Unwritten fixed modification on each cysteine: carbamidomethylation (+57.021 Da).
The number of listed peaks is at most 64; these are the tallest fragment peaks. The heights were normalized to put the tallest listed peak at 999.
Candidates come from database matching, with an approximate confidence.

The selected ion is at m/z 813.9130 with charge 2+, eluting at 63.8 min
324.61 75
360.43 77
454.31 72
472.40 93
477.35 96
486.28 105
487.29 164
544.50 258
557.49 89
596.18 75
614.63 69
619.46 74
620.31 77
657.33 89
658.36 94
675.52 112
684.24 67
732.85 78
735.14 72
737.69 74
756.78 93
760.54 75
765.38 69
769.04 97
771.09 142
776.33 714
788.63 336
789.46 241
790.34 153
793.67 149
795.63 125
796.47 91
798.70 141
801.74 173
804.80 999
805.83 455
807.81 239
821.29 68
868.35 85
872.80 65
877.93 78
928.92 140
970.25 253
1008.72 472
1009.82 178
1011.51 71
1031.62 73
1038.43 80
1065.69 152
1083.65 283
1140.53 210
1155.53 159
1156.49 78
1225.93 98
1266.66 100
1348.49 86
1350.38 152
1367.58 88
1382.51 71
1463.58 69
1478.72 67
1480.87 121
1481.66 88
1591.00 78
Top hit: VGADEFGYMLGNILK
Estimated probability: 0.99
Also possible: none close
Chemical formula: C74H115N17O22S | Intensity explained: 35% | Bond coverage: 6 of 14 | Order not fixed by the main ion series: V1-E5, G7-Y8, M9-L10, N12-L14
Fragment annotation: 454.31 (b5-H2O), 472.40 (b5), 544.50 (y5), 619.46 (b6), 658.36 (b7-H2O), 788.63 (y7), 804.80 (p-H2O++), 1008.72 (y9), 1009.82 (y9 isotope), 1065.69 (b10-H2O), 1083.65 (b10), 1140.53 (b11), 1480.87 (b14)

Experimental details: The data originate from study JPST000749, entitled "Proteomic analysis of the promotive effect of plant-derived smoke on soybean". The sample: organism: Glycine max (soybean). Enzyme used for proteolysis: trypsin. Measured on LTQ Orbitrap. MS2 resolution: low (0.5 m/z tolerance).